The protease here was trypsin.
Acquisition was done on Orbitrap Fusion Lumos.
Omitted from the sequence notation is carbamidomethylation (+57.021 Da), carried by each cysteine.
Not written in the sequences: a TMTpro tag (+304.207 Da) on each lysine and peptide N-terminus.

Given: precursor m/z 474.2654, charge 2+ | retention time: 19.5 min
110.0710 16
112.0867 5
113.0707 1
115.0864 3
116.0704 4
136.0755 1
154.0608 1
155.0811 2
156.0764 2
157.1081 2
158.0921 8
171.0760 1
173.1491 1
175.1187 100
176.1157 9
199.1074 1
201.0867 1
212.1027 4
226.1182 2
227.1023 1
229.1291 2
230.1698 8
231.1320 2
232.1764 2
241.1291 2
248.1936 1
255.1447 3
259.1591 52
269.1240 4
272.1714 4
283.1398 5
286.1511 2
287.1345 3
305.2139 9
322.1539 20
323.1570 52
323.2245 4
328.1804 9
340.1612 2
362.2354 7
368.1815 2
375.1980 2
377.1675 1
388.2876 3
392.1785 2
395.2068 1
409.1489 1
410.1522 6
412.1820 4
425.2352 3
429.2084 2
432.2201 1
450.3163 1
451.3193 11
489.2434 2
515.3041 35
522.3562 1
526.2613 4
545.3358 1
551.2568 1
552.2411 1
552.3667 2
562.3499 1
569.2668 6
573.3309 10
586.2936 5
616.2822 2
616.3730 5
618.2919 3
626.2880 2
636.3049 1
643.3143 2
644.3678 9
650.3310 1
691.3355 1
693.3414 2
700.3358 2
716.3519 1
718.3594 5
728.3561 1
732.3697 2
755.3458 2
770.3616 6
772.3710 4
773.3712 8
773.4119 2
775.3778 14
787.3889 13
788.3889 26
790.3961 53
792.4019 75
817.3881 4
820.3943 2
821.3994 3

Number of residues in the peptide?
The peptide is 7 residues long.

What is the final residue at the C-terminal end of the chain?
Residue: arginine (R).

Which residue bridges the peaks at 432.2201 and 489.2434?
Observed difference: 57.0233. Matching residue: glycine (G). Residue mass: 57.0215.

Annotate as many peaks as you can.
  175.12 y1
  375.20 y3
  432.22 y4
  489.24 y5
  586.29 y6
  362.24 b1
  573.33 b4
  644.37 b5
  773.41 b6
  157.11 y1-H2O
  158.09 y1-NH3
  286.15 y2-H2O
  287.13 y2-NH3
  569.27 y6-NH3
  545.34 a4
  616.37 a5
  212.10 int(PGG)
  283.14 int(PGGA)
  412.18 int(PGGAE)
  112.09 imm R-NH3
  305.21 whole tag

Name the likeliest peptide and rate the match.
GPGGAER, probability 99%

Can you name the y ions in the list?
y1, y3, y4, y5 and y6.